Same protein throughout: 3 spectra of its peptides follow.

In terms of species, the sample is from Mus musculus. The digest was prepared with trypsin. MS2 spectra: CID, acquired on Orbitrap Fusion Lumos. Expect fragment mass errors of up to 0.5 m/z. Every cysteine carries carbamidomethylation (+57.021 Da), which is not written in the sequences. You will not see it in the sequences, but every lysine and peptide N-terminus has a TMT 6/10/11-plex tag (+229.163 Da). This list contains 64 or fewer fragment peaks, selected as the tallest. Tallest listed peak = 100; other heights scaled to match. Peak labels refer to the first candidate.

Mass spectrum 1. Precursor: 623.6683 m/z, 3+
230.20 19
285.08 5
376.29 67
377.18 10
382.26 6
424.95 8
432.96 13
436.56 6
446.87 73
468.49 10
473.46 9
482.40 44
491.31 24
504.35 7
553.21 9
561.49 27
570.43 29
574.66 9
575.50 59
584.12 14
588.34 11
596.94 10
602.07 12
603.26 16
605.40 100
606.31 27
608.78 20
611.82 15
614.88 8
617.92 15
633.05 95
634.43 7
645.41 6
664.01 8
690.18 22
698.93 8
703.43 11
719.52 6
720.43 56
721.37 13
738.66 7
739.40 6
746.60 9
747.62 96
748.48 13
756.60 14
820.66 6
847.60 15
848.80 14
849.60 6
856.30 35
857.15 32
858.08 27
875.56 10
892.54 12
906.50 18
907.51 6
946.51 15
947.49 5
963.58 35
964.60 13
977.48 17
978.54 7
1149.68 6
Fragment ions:
376.29  y_1 +K
491.31  y_2 +D
605.40  y_3 +N
720.43  y_4 +D
906.50  y_5 +W
977.48  y_6 +A
382.26  b_4++
892.54  b_5 +E
446.87  b_5++
963.58  b_6 +A
482.40  b_6++
1149.68  b_7 +W
575.50  b_7++
633.05  b_8++ +D
690.18  b_9++ +N
747.62  b_10++ +D
588.34  y_3-NH3
703.43  y_4-NH3
645.41  b_3-NH3
875.56  b_5-NH3
946.51  b_6-NH3
634.43  a_3
617.92  parent-H2O+++
377.18  y_1 isotope
606.31  y_3 isotope
721.37  y_4 isotope
907.51  y_5 isotope
947.49  b_6-NH3 isotope
964.60  b_6 isotope
978.54  y_6 isotope
Sequences that fit:
  RLYTEAWDNDK, 0.99

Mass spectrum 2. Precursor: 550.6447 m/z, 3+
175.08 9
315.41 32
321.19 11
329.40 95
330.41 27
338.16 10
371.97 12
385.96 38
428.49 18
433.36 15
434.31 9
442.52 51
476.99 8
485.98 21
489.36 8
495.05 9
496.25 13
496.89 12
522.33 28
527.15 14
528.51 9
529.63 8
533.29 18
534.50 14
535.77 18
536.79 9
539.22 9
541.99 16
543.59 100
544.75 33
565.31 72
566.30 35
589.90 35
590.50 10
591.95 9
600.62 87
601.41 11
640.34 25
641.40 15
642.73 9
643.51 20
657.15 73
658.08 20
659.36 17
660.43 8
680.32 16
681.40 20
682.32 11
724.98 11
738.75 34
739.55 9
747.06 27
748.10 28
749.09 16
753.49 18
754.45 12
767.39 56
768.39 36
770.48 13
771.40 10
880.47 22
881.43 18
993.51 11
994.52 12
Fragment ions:
175.08  y_1 +R
338.16  y_2 +Y
565.31  y_4 +NI
680.32  y_5 +D
767.39  y_6 +S
880.47  y_7 +L
993.51  y_8 +I
329.40  b_4++
770.48  b_5 +I
385.96  b_5++
442.52  b_6++ +L
485.98  b_7++ +S
543.59  b_8++ +D
600.62  b_9++ +N
657.15  b_10++ +I
738.75  b_11++ +Y
321.19  y_2-NH3
640.34  b_4-NH3
753.49  b_5-NH3
566.30  y_4 isotope
768.39  y_6 isotope
Sequences that fit:
  RAAEILSDNIYR, 0.99

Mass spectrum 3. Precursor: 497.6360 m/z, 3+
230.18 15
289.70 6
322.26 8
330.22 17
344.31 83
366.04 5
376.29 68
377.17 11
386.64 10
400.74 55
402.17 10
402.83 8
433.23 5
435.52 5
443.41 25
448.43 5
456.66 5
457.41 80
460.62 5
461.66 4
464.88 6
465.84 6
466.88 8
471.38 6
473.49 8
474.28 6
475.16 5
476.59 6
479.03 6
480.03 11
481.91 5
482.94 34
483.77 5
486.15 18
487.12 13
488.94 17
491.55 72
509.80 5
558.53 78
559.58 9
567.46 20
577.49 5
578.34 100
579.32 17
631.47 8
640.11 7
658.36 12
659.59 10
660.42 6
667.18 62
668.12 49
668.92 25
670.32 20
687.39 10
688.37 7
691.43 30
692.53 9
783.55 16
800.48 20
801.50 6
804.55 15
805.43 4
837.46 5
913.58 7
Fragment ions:
376.29  y_1 +K
578.34  y_3 +SD
289.70  y_3++
691.43  y_4 +L
804.55  y_5 +I
402.83  y_5++
687.39  b_4
344.31  b_4++
800.48  b_5 +I
400.74  b_5++
913.58  b_6 +L
558.53  b_8++ +SD
457.41  b_6++ or b_2
377.17  y_1 isotope
579.32  y_3 isotope
692.53  y_4 isotope
801.50  b_5 isotope
805.43  y_5 isotope
Sequences that fit:
  RATEILSDK, 0.99

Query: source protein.
Nebulin (Neb, A0A571BF58).